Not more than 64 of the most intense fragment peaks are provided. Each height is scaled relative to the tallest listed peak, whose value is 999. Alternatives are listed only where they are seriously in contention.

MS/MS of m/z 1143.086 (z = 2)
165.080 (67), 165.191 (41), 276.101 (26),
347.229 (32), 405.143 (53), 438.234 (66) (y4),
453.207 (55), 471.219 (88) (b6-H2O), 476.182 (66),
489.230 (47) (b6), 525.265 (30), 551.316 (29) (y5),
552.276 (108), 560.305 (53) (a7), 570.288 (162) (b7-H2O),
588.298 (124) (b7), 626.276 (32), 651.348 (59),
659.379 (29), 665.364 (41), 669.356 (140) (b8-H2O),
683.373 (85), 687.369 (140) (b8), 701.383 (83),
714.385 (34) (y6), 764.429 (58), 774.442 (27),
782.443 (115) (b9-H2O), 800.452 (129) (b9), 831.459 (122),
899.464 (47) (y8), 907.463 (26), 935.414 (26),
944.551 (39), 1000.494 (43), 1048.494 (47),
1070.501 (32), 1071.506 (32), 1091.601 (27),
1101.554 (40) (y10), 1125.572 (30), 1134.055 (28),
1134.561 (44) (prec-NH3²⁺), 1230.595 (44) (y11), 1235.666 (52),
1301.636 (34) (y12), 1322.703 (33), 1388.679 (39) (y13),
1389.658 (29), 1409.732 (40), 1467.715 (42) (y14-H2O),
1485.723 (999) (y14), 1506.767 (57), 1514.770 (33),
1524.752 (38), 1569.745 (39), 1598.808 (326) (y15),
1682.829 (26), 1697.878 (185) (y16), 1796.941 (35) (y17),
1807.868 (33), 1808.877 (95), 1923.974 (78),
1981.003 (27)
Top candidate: VGSGSTVVLPSAETTGQYIGFSK
Estimated confidence: 0.99
Modified residues: none; Calculated mass: 2284.1587 Da; Bond coverage: 12 of 22; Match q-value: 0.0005; Precursor neutral mass: 2284.157 Da; Residues the ladder does not order: V1-T6, G16-Q17, G20-K23

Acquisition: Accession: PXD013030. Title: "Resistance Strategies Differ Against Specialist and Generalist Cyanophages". Conditions of this sample: organism: Synechococcus; treatment: cyanophage infection. Digestion: trypsin. The instrument was Q Exactive, and the fragmentation method was HCD.